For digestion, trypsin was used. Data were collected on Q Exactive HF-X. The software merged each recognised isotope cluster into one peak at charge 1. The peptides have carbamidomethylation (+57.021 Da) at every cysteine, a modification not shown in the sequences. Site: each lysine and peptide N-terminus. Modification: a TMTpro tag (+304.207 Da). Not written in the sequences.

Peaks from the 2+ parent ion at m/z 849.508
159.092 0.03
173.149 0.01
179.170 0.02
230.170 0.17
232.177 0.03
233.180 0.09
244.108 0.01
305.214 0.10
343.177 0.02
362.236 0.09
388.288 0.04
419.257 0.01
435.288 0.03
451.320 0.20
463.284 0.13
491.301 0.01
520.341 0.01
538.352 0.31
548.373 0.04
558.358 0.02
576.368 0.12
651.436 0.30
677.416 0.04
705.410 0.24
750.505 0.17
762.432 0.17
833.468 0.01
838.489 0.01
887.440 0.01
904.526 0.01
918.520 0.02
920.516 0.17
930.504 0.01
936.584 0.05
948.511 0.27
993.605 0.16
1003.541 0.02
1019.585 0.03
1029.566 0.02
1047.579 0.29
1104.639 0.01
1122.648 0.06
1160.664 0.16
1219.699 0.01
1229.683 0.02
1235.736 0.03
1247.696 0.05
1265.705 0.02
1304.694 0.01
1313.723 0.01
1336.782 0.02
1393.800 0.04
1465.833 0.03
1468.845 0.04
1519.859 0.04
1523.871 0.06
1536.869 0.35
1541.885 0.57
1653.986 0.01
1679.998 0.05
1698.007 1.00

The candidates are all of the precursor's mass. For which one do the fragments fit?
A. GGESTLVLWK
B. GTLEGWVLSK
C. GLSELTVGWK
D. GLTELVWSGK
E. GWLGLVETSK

GTLEGWVLSK (B).

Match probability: 0.99
Assignments:
159.092,imm(W)
244.108,int(GW)
305.214,intact tag
343.177,int(GWV)
362.236,b(1)
435.288,a(2)
451.320,y(1)
463.284,b(2)
520.341,y(2)-H2O
538.352,y(2)
548.373,a(3)
558.358,b(3)-H2O
576.368,b(3)
651.436,y(3)
677.416,a(4)
705.410,b(4)
750.505,y(4)
762.432,b(5)
920.516,a(6)
930.504,b(6)-H2O
936.584,y(5)
948.511,b(6)
993.605,y(6)
1019.585,a(7)
1029.566,b(7)-H2O
1047.579,b(7)
1104.639,y(7)-H2O
1122.648,y(7)
1160.664,b(8)
1219.699,a(9)
1229.683,b(9)-H2O
1235.736,y(8)
1247.696,b(9)
1336.782,y(9)
1698.007,parent